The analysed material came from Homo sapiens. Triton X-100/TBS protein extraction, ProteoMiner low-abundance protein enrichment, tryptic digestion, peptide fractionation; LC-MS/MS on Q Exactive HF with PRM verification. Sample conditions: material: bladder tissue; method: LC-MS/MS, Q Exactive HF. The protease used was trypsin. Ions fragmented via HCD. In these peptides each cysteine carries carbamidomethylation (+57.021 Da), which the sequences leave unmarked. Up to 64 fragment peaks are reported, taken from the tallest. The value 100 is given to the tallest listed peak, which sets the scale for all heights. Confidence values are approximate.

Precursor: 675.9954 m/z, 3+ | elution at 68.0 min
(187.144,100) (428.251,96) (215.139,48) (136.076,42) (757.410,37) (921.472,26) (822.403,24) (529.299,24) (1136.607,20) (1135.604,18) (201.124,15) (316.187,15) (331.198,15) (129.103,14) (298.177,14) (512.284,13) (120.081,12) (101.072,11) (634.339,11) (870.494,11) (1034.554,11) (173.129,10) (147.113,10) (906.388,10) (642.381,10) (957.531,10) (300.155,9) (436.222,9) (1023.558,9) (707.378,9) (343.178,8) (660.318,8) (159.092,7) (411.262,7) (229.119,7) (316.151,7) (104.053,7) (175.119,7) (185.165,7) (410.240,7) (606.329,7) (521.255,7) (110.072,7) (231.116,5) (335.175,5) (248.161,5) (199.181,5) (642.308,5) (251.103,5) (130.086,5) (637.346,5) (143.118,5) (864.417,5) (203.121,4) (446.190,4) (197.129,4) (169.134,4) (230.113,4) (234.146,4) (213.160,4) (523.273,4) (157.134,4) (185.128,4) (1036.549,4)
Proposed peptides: {"TLSTQEMDYSLDITPPSK": "probable", "TLTSQEMDYSLDITPPSK": "unlikely"}
Two adjacent residues could be the other way round.
Modified residues: none | Chemical formula: C87H140N20O33S | Theoretical neutral mass: 2024.9612 Da | Error: +1.5 ppm | Intensity explained: 62% | Protein's organism: Homo sapiens | Residues whose order the peaks leave open: T1-L2, S3-E6, M7-D8
Peak identities, taking the likeliest candidate:
a2: 187.14
y4: 428.25
b2: 215.14
imm(Y): 136.08
y7: 757.41
y5: 529.30
int LS: 201.12
y3: 331.20
y1-18: 129.10
imm(Q): 101.07
y8: 870.49
int LS-28: 173.13
y1: 147.11
b8: 906.39
y6: 642.38
y9: 957.53
b6: 660.32
int LD: 229.12
int SLD: 316.15
imm(M): 104.05
y4-18: 410.24
b6-18: 642.31
int YS: 251.10
y1-17: 130.09
int STQE: 446.19
b2-18: 197.13
int TQ: 230.11
y2: 234.15